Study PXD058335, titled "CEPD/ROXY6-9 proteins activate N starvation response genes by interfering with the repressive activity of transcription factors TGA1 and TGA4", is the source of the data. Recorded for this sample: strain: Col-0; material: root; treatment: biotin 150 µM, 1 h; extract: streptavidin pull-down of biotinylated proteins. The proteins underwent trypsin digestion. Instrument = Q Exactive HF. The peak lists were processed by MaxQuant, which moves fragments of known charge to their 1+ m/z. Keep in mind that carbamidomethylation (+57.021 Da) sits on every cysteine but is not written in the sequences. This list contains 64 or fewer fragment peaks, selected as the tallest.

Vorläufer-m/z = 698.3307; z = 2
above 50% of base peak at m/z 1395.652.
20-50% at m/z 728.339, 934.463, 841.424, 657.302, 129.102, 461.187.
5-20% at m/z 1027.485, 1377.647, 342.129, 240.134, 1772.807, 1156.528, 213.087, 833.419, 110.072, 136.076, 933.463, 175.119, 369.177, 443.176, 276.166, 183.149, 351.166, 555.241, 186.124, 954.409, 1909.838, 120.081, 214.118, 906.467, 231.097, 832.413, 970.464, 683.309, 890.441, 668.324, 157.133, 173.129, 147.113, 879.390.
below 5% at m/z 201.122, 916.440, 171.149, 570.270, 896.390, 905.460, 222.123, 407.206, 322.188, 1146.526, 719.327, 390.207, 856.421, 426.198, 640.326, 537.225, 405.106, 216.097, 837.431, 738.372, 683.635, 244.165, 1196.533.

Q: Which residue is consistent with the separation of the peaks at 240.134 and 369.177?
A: The distance between the peaks is 129.043, which fits the residue mass of glutamate (E), 129.043.

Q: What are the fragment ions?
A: 136.076 [Y immonium]; 175.119 [y1]; 222.123 [b2-H2O]; 240.134 [b2]; 276.166 [y2]; 351.166 [b3-H2O]; 369.177 [b3]; 407.206 [y3]; 426.198 [b4]; 537.225 [b5-H2O]; 555.241 [b5]; 570.270 [y4]; 640.326 [a6]; 657.302 [y5]; 668.324 [b6]; 728.339 [y6]; 841.424 [y7]; 970.464 [y8]; 1027.485 [y9]; 1156.528 [y10]; 1395.652 [p]

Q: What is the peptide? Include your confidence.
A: (-17.03)-QKEGELASYMTR, probability 99%

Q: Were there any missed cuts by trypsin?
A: 1, on the C-terminal side of K2.

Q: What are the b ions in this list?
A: b2, b3, b4, b5 and b6.